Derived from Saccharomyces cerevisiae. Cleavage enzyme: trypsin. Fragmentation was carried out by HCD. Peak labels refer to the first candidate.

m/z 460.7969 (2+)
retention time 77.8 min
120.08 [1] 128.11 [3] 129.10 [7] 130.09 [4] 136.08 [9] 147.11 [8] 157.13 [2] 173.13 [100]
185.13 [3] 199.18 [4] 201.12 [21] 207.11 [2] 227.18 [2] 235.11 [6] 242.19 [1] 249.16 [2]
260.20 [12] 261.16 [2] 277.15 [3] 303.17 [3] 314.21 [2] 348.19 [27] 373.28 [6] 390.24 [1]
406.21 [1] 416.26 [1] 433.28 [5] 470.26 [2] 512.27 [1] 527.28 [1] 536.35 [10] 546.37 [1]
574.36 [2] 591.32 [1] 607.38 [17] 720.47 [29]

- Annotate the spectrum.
  147.11 y1 +K; 260.20 y2 +L; 373.28 y3 +L; 536.35 y4 +Y; 607.38 y5 +A; 720.47 y6 +L; 201.12 b2 +SL; 314.21 b3 +L; 129.10 y1-H2O; 130.09 y1-NH3; 242.19 y2-H2O; 173.13 a2; 157.13 internal LA-CO; 185.13 internal LA; 199.18 internal LL-CO; 207.11 internal AY-CO; 227.18 internal LL; 235.11 internal AY; 249.16 internal YL-CO; 277.15 internal YL; 348.19 internal LAY; 390.24 internal YLL; 136.08 imm(Y)

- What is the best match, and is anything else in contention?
  SLLAYLLK
Confidence in the match: confident, 99%
Competing matches: nothing close